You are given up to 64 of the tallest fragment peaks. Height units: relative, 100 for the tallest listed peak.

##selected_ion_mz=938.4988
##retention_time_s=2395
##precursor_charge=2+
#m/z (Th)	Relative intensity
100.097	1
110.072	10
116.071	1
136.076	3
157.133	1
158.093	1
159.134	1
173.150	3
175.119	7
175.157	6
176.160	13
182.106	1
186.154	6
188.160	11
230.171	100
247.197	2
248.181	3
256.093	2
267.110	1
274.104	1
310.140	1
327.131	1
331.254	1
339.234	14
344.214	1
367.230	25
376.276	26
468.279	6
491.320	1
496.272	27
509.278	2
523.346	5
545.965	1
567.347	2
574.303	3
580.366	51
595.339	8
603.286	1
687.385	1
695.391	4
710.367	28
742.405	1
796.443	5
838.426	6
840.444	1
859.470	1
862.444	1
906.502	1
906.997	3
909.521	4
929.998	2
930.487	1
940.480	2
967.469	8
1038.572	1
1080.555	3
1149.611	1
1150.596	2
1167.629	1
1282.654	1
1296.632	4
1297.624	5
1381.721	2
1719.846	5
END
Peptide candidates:
1. (tmt)-HEVDQELTDGFK(tmt) | 99%
Modified residues: a TMT 6/10/11-plex tag on the N-terminus and a TMT 6/10/11-plex tag on K12
Formula: C77[13C]8H132N18[15N]2O27
Calculated mass: 1874.9780 Da
Error: +2.7 ppm
Intensity explained: 76%
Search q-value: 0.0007
Source protein: Torsin-1A-interacting protein 1 (Tor1aip1, Q921T2)
Organism: Mus musculus
Measured neutral mass: 1874.983 Da
Order not shown by the fragments: none
Explained peaks: y1 +K(tmt) (376.28), y2 +F (523.35), y3 +G (580.37), y4 +D (695.39), y5 +T (796.44), y6 +L (909.52), y7 +E (1038.57), b1 +(tmt)-H (367.23), b2 +E (496.27), b3 +V (595.34), b4 +D (710.37), b5 +Q (838.43), b6 +E (967.47), b7 +L (1080.56), b9 +TD (1296.63), y8-NH3 (1149.61), a1 (339.23), a2 (468.28), a3 (567.35), int. TDG-H2O (256.09), int. TDG (274.10), immonium H (110.07), whole tag (230.17)

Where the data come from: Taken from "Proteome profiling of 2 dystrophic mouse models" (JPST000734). This one is from Mus musculus. Sample conditions: strain: C57BL/6 background; material: tibialis anterior muscle; health: mixed: healthy and Duchenne muscular dystrophy models; time: 16 weeks of age; multiplexed genotypes: wild type, mdx, mdx52 (3 mice each); fraction: IEF fraction 35. Digestion enzyme: trypsin. The fragmentation method was HCD, and the measurements were made on Q Exactive.